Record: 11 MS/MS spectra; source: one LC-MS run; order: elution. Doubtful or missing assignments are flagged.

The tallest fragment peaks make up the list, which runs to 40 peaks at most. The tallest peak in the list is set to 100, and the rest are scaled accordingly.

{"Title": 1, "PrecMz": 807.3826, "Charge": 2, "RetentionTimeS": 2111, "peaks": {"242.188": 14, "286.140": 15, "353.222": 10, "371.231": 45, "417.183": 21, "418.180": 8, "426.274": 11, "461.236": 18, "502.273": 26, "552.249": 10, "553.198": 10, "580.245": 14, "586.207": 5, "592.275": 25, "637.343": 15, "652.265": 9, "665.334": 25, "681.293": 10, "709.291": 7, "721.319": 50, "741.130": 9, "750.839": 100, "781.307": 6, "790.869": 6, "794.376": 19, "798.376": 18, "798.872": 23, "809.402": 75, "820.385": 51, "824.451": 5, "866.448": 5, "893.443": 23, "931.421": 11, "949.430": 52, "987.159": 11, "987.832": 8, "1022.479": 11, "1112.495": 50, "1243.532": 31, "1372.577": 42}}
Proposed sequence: IKEMYEVEMNEAK, probability 0.99
Peaks accounted for: b2 at 242.188 | b3-H2O at 353.222 | b3 at 371.231 | y4 at 461.236 | b4 at 502.273 | internal KEMY at 552.249 | internal EMYE at 553.198 | y5 at 592.275 | a5 at 637.343 | b5 at 665.334 | y6 at 721.319 | y12++ at 750.839 | b6 at 794.376 | parent-H2O++ at 798.376 | parent-NH3++ at 798.872 | y7 at 820.385 | b7 at 893.443 | y8-H2O at 931.421 | y8 at 949.430 | b8 at 1022.479 | y9 at 1112.495 | y10 at 1243.532 | y11 at 1372.577

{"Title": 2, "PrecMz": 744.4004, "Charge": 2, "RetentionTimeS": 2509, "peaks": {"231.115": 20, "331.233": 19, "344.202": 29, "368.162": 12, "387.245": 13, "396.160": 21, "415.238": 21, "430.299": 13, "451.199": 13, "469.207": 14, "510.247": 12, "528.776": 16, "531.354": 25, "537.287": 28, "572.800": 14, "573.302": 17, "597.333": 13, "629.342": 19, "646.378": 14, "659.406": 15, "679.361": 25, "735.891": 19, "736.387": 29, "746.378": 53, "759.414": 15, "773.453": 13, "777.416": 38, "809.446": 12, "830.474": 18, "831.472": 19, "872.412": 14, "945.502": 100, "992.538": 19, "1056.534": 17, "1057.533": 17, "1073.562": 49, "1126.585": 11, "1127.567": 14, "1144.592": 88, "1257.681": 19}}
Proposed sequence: LGSHNGLYGLDTIK, probability 0.60; or other, probability 0.40
Peaks accounted for: y6-NH3 at 629.342 | y6 at 646.378 | b7 at 679.361 | parent-NH3++ at 735.891 | parent-NH3++ isotope at 736.387 | y7 at 809.446 | b11 at 1127.567

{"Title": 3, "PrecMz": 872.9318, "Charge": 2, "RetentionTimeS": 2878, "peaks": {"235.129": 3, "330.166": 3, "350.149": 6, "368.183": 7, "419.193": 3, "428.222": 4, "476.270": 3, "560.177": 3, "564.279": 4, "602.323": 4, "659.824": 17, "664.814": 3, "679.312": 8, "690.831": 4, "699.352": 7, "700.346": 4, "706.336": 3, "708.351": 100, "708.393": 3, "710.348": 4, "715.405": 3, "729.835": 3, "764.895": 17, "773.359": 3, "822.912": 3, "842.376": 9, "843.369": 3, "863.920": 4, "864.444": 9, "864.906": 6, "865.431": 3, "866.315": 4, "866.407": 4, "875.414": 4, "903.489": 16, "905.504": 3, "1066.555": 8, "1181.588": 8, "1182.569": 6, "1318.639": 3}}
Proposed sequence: SELPHDYSTLNALER, probability 0.99
Peaks accounted for: b3 at 330.166 | internal PHD at 350.149 | b5 at 564.279 | y5 at 602.323 | y11++ at 659.824 | b12++ at 664.814 | b6 at 679.312 | y12-H2O++ at 699.352 | y12++ at 708.351 | y6 at 715.405 | y13++ at 764.895 | b7 at 842.376 | parent-H2O++ at 863.920 | y8 at 903.489 | y9 at 1066.555 | y10 at 1181.588 | y11 at 1318.639

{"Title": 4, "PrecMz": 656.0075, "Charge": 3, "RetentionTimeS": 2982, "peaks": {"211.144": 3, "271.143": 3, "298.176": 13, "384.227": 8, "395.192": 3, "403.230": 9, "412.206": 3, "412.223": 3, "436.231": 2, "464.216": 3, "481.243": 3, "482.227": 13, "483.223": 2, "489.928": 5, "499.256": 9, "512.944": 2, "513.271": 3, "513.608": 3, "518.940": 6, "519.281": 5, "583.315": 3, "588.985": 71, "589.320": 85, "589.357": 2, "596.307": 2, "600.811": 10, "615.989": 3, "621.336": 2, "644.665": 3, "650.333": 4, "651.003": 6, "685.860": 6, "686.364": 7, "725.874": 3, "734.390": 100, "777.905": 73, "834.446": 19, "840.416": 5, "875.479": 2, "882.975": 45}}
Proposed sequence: SNPLSPGLGFRPQPEVDR, probability 0.90
Peaks accounted for: internal PL at 211.144 | a3 at 271.143 | internal PLS at 298.176 | a4 at 384.227 | b4-NH3 at 395.192 | y7-NH3++ at 412.206 | b4 at 412.223 | b5-H2O at 481.243 | b5-NH3 at 482.227 | b5 at 499.256 | y16+++ at 588.985 | y16+++ isotope at 589.320 | b6 at 596.307 | y10++ at 600.811 | parent-NH3+++ at 650.333 | y12++ at 685.860 | y12++ isotope at 686.364 | y13-NH3++ at 725.874 | y13++ at 734.390 | y14++ at 777.905 | y15++ at 834.446 | y7 at 840.416 | y16++ at 882.975

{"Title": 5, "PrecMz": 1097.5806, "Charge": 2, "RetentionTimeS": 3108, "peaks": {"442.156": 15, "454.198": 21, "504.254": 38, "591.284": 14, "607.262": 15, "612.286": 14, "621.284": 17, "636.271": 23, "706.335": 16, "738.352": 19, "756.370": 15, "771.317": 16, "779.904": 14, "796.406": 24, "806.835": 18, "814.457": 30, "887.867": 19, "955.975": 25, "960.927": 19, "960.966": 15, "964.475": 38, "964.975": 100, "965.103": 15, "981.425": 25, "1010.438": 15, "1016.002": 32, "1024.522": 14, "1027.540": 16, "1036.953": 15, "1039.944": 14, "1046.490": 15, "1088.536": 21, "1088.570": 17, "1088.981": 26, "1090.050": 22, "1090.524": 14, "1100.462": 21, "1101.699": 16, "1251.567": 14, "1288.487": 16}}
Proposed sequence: KKLESDINELEVALDHANR, probability 0.60; or other, probability 0.40
Peaks accounted for: y9-NH3++ at 504.254 | y5 at 612.286 | y7 at 796.406 | b7 at 814.457 | y17-NH3++ at 960.966 | y9 at 1024.522 | parent-H2O++ at 1088.570

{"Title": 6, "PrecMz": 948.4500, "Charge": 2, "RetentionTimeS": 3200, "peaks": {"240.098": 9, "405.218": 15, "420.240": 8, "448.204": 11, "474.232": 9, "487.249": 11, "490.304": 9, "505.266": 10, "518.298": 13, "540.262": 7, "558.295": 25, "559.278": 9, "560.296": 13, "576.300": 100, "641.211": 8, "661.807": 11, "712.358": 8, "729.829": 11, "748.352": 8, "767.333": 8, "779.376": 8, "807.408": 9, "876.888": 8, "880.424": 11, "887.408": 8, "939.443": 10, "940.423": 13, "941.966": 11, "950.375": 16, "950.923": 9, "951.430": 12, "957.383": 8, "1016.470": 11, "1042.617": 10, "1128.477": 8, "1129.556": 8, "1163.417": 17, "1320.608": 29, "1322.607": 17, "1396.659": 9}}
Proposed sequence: KSSTTAPPMDLMSEMAAK, probability 0.60; or other, probability 0.40
Peaks accounted for: b5-H2O at 487.249 | b5 at 505.266 | b6-H2O at 558.295 | b6-NH3 at 559.278 | b6 at 576.300 | b14-H2O++ at 729.829 | y7 at 767.333 | y8 at 880.424 | parent-H2O++ at 939.443 | b10 at 1016.470 | b11 at 1129.556 | y12 at 1320.608

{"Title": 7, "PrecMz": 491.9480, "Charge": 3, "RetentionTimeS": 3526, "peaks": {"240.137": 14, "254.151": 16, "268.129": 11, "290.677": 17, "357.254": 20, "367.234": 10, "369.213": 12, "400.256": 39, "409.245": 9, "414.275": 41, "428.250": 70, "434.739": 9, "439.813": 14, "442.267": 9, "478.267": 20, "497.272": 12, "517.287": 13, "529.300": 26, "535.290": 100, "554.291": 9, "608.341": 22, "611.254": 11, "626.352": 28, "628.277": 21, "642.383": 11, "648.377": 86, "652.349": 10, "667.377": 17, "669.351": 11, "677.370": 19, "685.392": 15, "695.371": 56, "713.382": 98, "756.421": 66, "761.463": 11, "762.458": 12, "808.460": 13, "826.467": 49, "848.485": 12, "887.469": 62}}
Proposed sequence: KGEIPTSILGTVMK, probability 0.60; or KGEIPTSLLGTVMK, probability 0.30
Peaks accounted for (first sequence): b5-H2O++ at 254.151 | a4 at 400.256 | b4 at 428.250 | y4 at 478.267 | y5-H2O at 517.287 | y5 at 535.290 | b6-H2O at 608.341 | b6 at 626.352 | y6 at 648.377 | a7 at 685.392 | b7-H2O at 695.371 | b7 at 713.382 | y7 at 761.463 | b8-H2O at 808.460 | b8 at 826.467 | y8 at 848.485

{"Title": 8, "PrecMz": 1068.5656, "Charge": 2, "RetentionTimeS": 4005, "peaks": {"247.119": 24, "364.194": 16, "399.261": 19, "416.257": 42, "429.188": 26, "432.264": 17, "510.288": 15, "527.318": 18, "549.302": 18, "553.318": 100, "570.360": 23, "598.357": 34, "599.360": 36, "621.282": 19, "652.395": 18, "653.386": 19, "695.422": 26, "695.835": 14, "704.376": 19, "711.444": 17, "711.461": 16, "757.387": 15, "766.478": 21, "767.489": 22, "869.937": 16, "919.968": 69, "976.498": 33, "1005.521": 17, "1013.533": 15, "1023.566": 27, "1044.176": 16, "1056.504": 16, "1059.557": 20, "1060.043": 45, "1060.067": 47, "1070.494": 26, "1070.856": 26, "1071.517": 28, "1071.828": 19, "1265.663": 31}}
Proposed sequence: LALTQALC[Carbamidomethyl]ENQELVHQLR, probability 0.99
Peaks accounted for: b4 at 399.261 | y3 at 416.257 | b5-NH3 at 510.288 | b5 at 527.318 | y4 at 553.318 | a6 at 570.360 | b6 at 598.357 | y5 at 652.395 | b7 at 711.444 | y15++ at 919.968 | y16++ at 976.498 | parent-H2O++ at 1059.557 | parent-NH3++ at 1060.043 | parent-H2O++ isotope at 1060.067 | y10 at 1265.663

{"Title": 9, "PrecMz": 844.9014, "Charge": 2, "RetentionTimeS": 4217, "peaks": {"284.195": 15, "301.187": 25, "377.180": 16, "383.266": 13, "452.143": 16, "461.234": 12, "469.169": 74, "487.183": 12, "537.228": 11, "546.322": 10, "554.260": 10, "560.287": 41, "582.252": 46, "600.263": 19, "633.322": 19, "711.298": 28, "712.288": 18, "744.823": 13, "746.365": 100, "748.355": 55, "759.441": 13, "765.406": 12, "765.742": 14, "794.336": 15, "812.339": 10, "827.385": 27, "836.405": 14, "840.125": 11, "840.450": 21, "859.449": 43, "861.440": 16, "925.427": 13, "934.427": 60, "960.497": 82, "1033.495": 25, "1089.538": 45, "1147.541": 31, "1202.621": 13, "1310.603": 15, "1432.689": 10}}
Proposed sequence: EQNDLETLWC[Carbamidomethyl]VGPK, probability 0.99
Peaks accounted for: y3 at 301.187 | b4-H2O at 469.169 | b4 at 487.183 | y5 at 560.287 | b5-H2O at 582.252 | b5 at 600.263 | b6-H2O at 711.298 | y6 at 746.365 | b7-H2O at 812.339 | y7 at 859.449 | b8-H2O at 925.427 | y8 at 960.497 | y9 at 1089.538 | y10 at 1202.621

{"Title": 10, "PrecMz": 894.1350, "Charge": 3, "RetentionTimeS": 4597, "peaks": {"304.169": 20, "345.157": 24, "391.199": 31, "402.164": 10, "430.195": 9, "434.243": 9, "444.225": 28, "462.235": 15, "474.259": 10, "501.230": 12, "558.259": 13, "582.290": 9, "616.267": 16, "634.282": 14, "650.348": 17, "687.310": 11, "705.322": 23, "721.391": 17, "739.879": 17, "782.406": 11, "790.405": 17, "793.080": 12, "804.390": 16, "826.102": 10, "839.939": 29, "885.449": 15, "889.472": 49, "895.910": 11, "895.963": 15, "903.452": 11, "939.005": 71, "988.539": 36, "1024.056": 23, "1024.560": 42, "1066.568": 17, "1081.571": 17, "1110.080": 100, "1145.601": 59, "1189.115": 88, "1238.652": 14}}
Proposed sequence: GFVSAGDAVVVVTGWRPGYGTTNTLR, probability 0.90
Peaks accounted for: b3 at 304.169 | internal TGW at 345.157 | b4 at 391.199 | a5 at 434.243 | b5-H2O at 444.225 | b5 at 462.235 | b7-H2O at 616.267 | b7 at 634.282 | b8-H2O at 687.310 | b8 at 705.322 | y13++ at 739.879 | y14++ at 790.405 | y23+++ at 793.080 | b9 at 804.390 | y24+++ at 826.102 | y15++ at 839.939 | b10-H2O at 885.449 | y16++ at 889.472 | b10 at 903.452 | y17++ at 939.005 | y18++ at 988.539 | y19++ at 1024.056 | y19++ isotope at 1024.560 | y20++ at 1081.571 | y21++ at 1110.080 | y22++ at 1145.601 | y23++ at 1189.115 | y24++ at 1238.652

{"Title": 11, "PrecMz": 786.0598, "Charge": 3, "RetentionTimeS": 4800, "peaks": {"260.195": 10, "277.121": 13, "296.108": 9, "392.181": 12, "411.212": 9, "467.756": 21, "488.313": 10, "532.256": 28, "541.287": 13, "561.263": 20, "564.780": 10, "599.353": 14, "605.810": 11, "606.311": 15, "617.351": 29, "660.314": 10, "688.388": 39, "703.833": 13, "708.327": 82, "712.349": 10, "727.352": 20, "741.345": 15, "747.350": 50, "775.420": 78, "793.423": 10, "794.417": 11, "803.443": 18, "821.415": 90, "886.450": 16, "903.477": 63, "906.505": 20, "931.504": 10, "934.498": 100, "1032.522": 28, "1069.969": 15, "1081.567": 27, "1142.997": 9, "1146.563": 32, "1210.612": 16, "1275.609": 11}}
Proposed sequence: RPFC[Carbamidomethyl]FILFENEQSAEEVLK, probability 0.99
Peaks accounted for: y2 at 260.195 | internal FE at 277.121 | b6++ at 411.212 | b7++ at 467.756 | y4 at 488.313 | b8++ at 541.287 | b4 at 561.263 | y10-H2O++ at 564.780 | b9++ at 605.810 | b9++ isotope at 606.311 | y5 at 617.351 | y6 at 688.388 | b5 at 708.327 | b11++ at 727.352 | y7 at 775.420 | a6 at 793.423 | b6 at 821.415 | y8-NH3 at 886.450 | y8 at 903.477 | a7 at 906.505 | b7 at 934.498 | y9 at 1032.522 | b8 at 1081.567 | y10 at 1146.563 | b9 at 1210.612 | y11 at 1275.609

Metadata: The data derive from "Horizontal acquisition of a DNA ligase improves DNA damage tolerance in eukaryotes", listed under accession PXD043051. The sample was sourced from Adineta vaga. Sample details: material: whole animal soluble protein extract. For digestion, trypsin was used. Spectrometer: timsTOF Pro.